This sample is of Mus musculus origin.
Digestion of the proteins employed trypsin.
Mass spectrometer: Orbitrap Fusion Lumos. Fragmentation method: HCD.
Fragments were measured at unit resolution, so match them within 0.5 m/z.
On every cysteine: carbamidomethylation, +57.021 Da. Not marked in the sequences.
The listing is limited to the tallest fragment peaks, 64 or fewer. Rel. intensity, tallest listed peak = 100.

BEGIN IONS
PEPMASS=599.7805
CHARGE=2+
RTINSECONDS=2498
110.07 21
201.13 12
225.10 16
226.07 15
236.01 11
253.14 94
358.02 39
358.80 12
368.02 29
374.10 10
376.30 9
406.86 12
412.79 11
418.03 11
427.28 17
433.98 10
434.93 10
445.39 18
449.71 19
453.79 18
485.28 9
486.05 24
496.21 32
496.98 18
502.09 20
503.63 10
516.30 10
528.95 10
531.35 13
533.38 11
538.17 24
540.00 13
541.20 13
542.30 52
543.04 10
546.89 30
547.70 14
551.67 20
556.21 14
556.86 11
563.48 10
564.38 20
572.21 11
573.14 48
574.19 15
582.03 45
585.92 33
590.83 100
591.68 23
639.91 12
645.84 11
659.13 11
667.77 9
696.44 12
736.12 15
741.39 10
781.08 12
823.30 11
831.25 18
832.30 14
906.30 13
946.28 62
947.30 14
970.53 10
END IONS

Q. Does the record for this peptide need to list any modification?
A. Yes, the peptide is modified: oxidation on M3.

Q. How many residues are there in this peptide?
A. 10 residues.

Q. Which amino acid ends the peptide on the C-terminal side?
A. Arginine, i.e. R.

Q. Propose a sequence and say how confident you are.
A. EVM[Oxidation]SYAQAQR - 99%

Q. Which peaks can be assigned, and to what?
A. 374.10 y3 | 502.09 y4 | 573.14 y5 | 823.30 y7 | 970.53 y8 | 376.30 b3 | 485.28 y4-NH3 | 358.02 b3-H2O | 201.13 a2 | 590.83 prec-H2O²⁺ | 574.19 y5 M+1